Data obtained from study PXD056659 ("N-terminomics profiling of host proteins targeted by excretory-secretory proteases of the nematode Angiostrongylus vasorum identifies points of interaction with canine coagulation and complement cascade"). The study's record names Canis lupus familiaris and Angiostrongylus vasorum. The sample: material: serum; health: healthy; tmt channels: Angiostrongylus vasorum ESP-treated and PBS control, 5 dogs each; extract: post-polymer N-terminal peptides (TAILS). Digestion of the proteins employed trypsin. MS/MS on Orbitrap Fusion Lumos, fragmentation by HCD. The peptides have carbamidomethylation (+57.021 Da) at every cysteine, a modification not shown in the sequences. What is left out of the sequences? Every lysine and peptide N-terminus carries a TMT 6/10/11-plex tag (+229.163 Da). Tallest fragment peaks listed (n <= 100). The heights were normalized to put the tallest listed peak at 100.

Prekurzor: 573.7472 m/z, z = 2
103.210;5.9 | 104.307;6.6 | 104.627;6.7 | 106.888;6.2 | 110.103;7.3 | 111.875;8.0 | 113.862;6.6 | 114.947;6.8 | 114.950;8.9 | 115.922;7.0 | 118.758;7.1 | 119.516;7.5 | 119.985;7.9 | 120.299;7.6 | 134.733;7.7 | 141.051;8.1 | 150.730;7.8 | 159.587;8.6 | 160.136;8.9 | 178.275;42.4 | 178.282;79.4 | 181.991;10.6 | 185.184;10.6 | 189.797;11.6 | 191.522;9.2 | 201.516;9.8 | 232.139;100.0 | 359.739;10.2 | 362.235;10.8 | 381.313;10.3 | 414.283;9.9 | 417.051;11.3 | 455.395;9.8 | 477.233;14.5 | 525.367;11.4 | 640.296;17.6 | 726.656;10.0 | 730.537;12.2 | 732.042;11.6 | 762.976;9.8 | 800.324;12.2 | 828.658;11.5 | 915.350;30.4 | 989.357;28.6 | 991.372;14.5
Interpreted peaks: 232.139 y2, 477.233 b2, 640.296 b3, 800.324 b4, 915.350 b5
Call: SCYCDGR
Assignment confidence: strong
PTMs: only the fixed ones
Elemental formula: C42[13C]4H72N13[15N]O16S2
Matched intensity: 26%
Backbone bonds with an ion: 4 of 6
Measured neutral mass: 1145.480 Da
Specificity: one end was not made by the enzyme